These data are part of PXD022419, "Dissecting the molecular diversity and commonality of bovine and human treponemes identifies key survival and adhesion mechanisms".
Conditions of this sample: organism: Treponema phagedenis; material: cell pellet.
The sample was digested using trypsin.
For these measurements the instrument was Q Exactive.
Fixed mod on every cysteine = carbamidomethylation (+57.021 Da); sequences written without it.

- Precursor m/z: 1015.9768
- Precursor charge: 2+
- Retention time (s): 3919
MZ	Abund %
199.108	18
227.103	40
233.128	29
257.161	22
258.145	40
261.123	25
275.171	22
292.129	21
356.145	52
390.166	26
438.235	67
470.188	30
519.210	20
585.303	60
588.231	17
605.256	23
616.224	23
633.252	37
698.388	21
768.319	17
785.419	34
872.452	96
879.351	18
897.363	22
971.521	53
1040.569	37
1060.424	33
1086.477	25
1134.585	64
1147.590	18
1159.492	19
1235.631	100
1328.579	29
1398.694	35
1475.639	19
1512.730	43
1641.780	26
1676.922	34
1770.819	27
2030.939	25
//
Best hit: YPEENYTYVSSLFYQK
Probability correct: 99%
Formula: C96H131N19O30; Calculated mass: 2029.9309 Da; Explained intensity: 86%; Cleavages seen: 13 of 15; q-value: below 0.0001; Order taken from the database: Y1-P2, Q15-K16
Fragment ions: 199.108 = internal-PE-CO | 227.103 = internal-PE | 233.128 = a2+ | 257.161 = y2-H2O+ | 258.145 = y2-NH3+ | 261.123 = b2+ | 275.171 = y2+ | 292.129 = internal-YQ | 356.145 = internal-PEE | 390.166 = b3+ | 438.235 = y3+ | 470.188 = internal-PEEN | 519.210 = b4+ | 585.303 = y4+ | 605.256 = a5+ | 616.224 = b5-NH3+ | 633.252 = b5+ | 698.388 = y5+ | 785.419 = y6+ | 872.452 = y7+ | 879.351 = b7-H2O+ | 897.363 = b7+ | 971.521 = y8+ | 1060.424 = b8+ | 1134.585 = y9+ | 1159.492 = b9+ | 1235.631 = y10+ | 1398.694 = y11+ | 1512.730 = y12+ | 1641.780 = y13+ | 1770.819 = y14+ | 2030.939 = p+